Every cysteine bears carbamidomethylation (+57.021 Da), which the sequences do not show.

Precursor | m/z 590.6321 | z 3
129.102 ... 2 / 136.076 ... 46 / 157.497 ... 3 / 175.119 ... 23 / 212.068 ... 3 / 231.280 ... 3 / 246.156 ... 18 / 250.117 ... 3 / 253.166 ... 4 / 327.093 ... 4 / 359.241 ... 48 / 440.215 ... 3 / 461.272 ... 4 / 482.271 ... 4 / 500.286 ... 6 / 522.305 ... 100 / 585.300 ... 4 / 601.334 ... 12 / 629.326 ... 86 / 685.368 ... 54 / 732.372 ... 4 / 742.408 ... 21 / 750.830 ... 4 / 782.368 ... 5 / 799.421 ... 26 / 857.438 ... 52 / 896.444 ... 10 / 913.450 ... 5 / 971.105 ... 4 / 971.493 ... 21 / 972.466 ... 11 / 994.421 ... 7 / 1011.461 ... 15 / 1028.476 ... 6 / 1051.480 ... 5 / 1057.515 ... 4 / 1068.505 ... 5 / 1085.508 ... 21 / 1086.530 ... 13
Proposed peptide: IRETEIDNNYYLAR [confident, 99%]
Precursor error: +0.0 ppm
Explained intensity: 87%
From protein: UDP-N-acetylglucosamine transferase subunit ALG14 (LOC113491928, A0A7E5V9I2)
Observed mass: 1768.874 Da
Order not shown by the fragments: I1-T4
Ions assigned: 522.305 y4, 629.326 b5, 685.368 y5, 857.438 b7, 359.241 y3, 136.076 imm Y, 799.421 y6, 175.119 y1, 1085.508 b9, 742.408 b6, 971.493 b8, 246.156 y2, 1011.461 y8-17, 601.334 a5, 896.444 y7-17, 500.286 b4, 1028.476 y8, 913.450 y7, 1068.505 b9-17, 482.271 b4-18, 253.166 b2-17

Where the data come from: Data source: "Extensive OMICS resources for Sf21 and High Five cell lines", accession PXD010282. Species listed for the study: Spodoptera frugiperda and Trichoplusia ni. Conditions of this sample: strain: High Five; material: cells; extract: tryptic peptides, high pH reversed-phase prefractionated; method: MaxQuant Andromeda peak list, HCD FTMS. Protease for the digest: trypsin. Where isotope peaks gave a fragment's charge, it was converted to its singly charged m/z.